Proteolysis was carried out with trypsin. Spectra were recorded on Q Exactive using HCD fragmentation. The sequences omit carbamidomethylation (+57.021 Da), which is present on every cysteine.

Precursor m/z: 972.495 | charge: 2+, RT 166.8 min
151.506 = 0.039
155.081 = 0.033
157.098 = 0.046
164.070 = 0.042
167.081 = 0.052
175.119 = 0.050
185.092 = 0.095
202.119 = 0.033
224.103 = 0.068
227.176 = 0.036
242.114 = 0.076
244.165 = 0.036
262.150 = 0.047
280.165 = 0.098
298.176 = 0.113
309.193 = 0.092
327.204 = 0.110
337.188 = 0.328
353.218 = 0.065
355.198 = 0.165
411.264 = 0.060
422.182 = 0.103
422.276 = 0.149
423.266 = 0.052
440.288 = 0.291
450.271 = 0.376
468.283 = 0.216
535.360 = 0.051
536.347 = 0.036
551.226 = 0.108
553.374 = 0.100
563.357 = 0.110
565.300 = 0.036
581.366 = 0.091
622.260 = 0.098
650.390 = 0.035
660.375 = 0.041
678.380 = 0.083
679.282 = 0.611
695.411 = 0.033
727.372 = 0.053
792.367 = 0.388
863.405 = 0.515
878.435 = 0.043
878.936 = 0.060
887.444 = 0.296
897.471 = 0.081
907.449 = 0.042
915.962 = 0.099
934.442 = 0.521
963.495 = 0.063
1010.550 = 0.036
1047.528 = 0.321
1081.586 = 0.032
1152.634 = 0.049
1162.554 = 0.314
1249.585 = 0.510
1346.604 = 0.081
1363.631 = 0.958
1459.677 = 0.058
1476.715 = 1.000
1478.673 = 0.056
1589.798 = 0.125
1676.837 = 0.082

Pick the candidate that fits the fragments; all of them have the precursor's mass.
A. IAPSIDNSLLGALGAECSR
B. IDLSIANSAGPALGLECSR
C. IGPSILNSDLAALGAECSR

Choice C (IGPSILNSDLAALGAECSR).

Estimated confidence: 99%
Peak assignments: 155.081: internal GP | 157.098: internal PS-CO | 167.081: internal PS-H2O | 175.119: y1 | 185.092: internal PS | 224.103: internal GPS-H2O | 227.176: internal IL | 242.114: internal GPS | 262.150: y2 | 280.165: internal PSI-H2O | 298.176: internal PSI | 327.204: a4 | 337.188: b4-H2O | 355.198: b4 | 411.264: internal PSIL | 422.182: y3 | 440.288: a5 | 450.271: b5-H2O | 468.283: b5 | 551.226: y4 | 553.374: a6 | 563.357: b6-H2O | 581.366: b6 | 622.260: y5 | 678.380: b7-NH3 | 679.282: y6 | 695.411: b7 | 792.367: y7 | 863.405: y8 | 878.435: y17-H2O++ | 878.936: y17-NH3++ | 887.444: y17++ | 897.471: b9 | 907.449: y18-NH3++ | 915.962: y18++ | 934.442: y9 | 963.495: prec-H2O++ | 1010.550: b10 | 1047.528: y10 | 1081.586: b11 | 1152.634: b12 | 1162.554: y11 | 1249.585: y12 | 1346.604: y13-NH3 | 1363.631: y13 | 1459.677: y14-NH3 | 1476.715: y14 | 1589.798: y15 | 1676.837: y16